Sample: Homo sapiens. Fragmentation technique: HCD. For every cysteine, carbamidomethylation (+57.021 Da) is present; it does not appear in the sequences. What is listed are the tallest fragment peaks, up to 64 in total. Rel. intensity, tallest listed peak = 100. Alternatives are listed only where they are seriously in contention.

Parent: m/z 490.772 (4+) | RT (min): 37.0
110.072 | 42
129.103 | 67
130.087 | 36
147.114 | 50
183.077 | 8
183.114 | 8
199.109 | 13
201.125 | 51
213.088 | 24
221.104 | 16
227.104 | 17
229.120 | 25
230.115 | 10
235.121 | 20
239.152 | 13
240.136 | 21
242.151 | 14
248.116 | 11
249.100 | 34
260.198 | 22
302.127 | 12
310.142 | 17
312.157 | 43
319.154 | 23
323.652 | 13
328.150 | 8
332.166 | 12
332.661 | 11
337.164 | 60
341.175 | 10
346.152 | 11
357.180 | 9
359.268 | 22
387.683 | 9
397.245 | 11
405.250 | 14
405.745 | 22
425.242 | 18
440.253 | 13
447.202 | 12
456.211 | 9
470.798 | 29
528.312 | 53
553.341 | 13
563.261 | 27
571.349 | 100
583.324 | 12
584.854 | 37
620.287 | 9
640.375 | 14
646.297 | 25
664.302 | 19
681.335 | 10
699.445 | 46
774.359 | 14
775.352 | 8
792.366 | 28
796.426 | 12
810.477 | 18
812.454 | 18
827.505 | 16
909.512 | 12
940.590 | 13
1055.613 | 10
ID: AQHPETQLDLQKPDVIK
P(correct): 99%
Modifications: none
Calculated monoisotopic mass: 1959.0425 Da
Bond coverage: 12 of 16
Protein match: Centrosomal protein of 85 kDa (CEP85, Q6P2H3)
Position in protein: 711-727
Order not shown by the fragments: A1-H3, P4-E5, P13-D14
Assigned peaks:
| m/z | ion |
|---|---|
| 147.114 | y1 +K |
| 260.198 | y2 +I |
| 359.268 | y3 +V |
| 571.349 | y5 +PD |
| 699.445 | y6 +K |
| 827.505 | y7 +Q |
| 940.590 | y8 +L |
| 470.798 | y8²⁺ |
| 1055.613 | y9 +D |
| 528.312 | y9²⁺ |
| 584.854 | y10²⁺ +L |
| 812.454 | y14²⁺ |
| 337.164 | b3 +AQH |
| 563.261 | b5 +PE |
| 332.661 | b6²⁺ +T |
| 792.366 | b7 +Q |
| 129.103 | y1-H2O |
| 130.087 | y1-NH3 |
| 553.341 | y5-H2O |
| 810.477 | y7-NH3 |
| 405.250 | y7-H2O²⁺ |
| 405.745 | y7-NH3²⁺ |
| 640.375 | y11-NH3²⁺ |
| 183.077 | b2-NH3 |
| 319.154 | b3-H2O |
| 646.297 | b6-H2O |
| 323.652 | b6-H2O²⁺ |
| 774.359 | b7-H2O |
| 387.683 | b7-H2O²⁺ |
| 199.109 | PE-CO internal |
| 201.125 | LD-CO internal |
| 213.088 | PD internal |
| 227.104 | PE internal |
| 229.120 | LD internal |
| 230.115 | TQ internal |
| 235.121 | HP internal |
| 242.151 | QL internal |
| 310.142 | PET-H2O internal |
| 312.157 | PDV internal |
| 328.150 | PET internal |
| 357.180 | QLD internal |
| 425.242 | PDVI internal |
| 440.253 | KPDV internal |
| 456.211 | PETQ internal |
| 110.072 | immonium H |